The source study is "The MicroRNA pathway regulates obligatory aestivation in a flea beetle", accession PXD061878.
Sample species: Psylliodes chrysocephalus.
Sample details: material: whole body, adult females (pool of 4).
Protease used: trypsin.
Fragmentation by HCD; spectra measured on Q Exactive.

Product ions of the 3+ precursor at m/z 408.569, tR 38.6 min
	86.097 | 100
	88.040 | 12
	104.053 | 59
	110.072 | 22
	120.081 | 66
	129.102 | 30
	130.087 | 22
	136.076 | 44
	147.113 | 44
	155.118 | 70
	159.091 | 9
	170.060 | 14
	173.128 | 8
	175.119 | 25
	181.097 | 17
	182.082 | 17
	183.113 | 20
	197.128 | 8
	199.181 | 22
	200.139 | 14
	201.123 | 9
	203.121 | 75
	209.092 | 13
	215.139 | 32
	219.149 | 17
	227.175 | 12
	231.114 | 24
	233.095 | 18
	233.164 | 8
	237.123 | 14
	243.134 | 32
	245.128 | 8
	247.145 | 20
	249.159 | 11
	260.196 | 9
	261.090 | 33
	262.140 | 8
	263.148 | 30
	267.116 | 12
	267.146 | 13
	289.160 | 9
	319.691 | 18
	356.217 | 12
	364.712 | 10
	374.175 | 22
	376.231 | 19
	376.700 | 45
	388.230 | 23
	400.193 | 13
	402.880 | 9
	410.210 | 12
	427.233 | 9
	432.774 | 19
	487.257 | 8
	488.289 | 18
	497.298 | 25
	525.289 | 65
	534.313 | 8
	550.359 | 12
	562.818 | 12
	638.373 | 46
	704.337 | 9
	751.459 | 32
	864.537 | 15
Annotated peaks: {"175.12": "y1", "289.16": "y2", "388.23": "y3", "525.29": "y4", "263.15": "y4(2+)", "638.37": "y5", "319.69": "y5(2+)", "751.46": "y6", "376.23": "y6(2+)", "864.54": "y7", "432.77": "y7(2+)", "497.30": "y8(2+)", "562.82": "y9(2+)", "231.11": "b2", "488.29": "y8-H2O(2+)", "203.12": "a2", "199.18": "internal-LL-CO", "215.14": "internal-EL-CO", "227.18": "internal-LL", "233.10": "internal-ME-CO", "243.13": "internal-EL", "261.09": "internal-ME", "356.22": "internal-ELL", "374.18": "internal-MEL", "487.26": "internal-MELL", "86.10": "Imm-L/I", "104.05": "Imm-M", "110.07": "Imm-H"}
Likeliest peptide: VMELLIHVNR - 99%
PTMs: none; Chemical formula: C54H94N16O14S; Calculated mass: 1222.6856 Da; Bonds covered: 9 of 9; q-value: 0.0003; From protein: Proteasome-associated protein ECM29 homolog (PSYICH_LOCUS12830, A0A9P0D5U3); Organism: Psylliodes chrysocephalus; Observed mass: 1222.685 Da; Residues whose order the peaks leave open: none